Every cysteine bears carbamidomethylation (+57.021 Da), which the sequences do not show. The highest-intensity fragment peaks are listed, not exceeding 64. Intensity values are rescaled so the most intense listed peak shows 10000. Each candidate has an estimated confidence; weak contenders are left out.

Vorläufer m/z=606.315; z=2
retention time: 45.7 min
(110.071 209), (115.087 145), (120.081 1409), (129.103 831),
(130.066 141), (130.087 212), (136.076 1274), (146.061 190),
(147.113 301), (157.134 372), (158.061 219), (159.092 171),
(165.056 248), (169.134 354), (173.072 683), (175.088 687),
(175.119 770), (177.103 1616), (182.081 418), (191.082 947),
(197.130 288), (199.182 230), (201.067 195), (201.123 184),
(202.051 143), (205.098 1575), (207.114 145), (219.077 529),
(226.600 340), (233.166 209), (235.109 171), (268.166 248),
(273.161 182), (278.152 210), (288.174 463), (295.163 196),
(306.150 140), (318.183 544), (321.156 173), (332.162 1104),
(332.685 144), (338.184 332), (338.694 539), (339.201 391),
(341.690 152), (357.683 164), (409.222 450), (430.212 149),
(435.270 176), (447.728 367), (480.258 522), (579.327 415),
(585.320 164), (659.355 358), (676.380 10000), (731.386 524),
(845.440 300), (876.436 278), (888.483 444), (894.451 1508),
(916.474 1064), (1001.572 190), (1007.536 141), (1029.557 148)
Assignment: GFIW(diox)PVAAYR
Probability correct: 0.90
Other contenders: none
PTMs: dioxidation on W4
Molecular formula: C59H82N14O14
Theoretical neutral mass: 1210.6135 Da
Intensity explained: 65%
Bonds covered: 8 of 9
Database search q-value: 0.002
Observed mass: 1210.615 Da
What each peak is: imm(F) = 120.081, imm(Y) = 136.076, imm(W) = 159.092, PV-CO internal = 169.134, y(1)+ = 175.119, a(2)+ = 177.103, PV internal = 197.130, b(2)+ = 205.098, AY-CO internal = 207.114, AY internal = 235.109, PVA internal = 268.166, b(3)+ = 318.183, y(2)-NH3+ = 321.156, IW(diox) internal = 332.162, y(2)+ = 338.184, y(6)++ = 338.694, y(3)+ = 409.222, y(7)++ = 447.728, y(4)+ = 480.258, y(5)+ = 579.327, y(6)-NH3+ = 659.355, y(6)+ = 676.380, y(7)+ = 894.451, y(8)+ = 1007.536

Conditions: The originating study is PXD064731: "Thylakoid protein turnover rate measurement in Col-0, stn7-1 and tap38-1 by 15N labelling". Sample organism: Arabidopsis thaliana. Sample details: strain: Col-0; genotype: wild type; treatment: 15N metabolic labelling. The sample was digested using trypsin. MS2 spectra: HCD, acquired on Orbitrap Exploris 240.